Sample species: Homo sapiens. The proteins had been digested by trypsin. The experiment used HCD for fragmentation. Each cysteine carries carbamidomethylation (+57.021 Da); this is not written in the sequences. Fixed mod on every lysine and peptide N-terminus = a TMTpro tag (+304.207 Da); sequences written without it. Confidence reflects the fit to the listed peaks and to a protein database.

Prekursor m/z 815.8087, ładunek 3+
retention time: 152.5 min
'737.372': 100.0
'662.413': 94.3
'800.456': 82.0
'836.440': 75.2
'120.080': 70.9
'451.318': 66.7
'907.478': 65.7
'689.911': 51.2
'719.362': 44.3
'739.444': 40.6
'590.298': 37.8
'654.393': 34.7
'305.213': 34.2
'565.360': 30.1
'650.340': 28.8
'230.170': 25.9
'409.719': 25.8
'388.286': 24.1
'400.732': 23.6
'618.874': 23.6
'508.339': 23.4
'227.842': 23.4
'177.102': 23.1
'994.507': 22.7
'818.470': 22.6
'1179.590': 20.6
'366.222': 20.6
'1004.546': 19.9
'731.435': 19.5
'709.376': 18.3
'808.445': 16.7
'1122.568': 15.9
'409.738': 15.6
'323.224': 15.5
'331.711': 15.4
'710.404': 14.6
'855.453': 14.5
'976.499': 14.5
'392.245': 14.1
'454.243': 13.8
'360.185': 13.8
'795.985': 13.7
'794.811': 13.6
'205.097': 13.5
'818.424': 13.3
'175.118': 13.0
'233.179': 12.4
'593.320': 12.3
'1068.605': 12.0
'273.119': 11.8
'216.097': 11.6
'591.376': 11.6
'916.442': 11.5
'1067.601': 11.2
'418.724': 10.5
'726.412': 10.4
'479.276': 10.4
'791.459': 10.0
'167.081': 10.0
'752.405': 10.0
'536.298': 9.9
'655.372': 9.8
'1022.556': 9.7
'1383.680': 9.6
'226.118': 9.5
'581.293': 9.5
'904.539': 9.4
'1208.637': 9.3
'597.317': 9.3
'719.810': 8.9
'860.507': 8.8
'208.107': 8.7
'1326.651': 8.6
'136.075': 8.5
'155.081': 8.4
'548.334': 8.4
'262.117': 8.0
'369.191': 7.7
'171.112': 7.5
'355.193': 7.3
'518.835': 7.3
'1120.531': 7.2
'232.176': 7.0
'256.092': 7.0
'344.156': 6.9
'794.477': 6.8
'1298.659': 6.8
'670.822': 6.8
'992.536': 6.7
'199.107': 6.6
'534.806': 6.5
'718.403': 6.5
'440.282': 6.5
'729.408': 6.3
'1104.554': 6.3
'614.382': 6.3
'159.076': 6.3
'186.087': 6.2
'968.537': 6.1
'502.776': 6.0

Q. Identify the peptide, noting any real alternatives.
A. KIGEAEAAVIEAM[Oxidation]GK
Estimated confidence: very strong
Other candidates: n/a

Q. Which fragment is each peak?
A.
| m/z | ion |
|---|---|
| 451.318 | y1 |
| 508.339 | y2 |
| 655.372 | y3 |
| 726.412 | y4 |
| 855.453 | y5 |
| 968.537 | y6 |
| 1067.601 | y7 |
| 518.835 | b4++ |
| 618.874 | b6++ |
| 654.393 | b7++ |
| 689.911 | b8++ |
| 739.444 | b9++ |
| 795.985 | b10++ |
| 860.507 | b11++ |
| 591.376 | y3-CH4SO |
| 662.413 | y4-CH4SO |
| 355.193 | y4-NH3++ |
| 791.459 | y5-CH4SO |
| 904.539 | y6-CH4SO |
| 794.477 | precursor-CH4SO+++ |
| 305.213 | intact tag |
| 794.811 | precursor-CH4SO+++ isotope |
| 1068.605 | y7 isotope |

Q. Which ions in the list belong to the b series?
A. b4, b6, b7, b8, b9, b10 and b11.

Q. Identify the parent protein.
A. Flotillin-2 (FLOT2, Q14254), residues 321 to 335.

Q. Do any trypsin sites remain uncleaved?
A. 1 left uncut: after K1.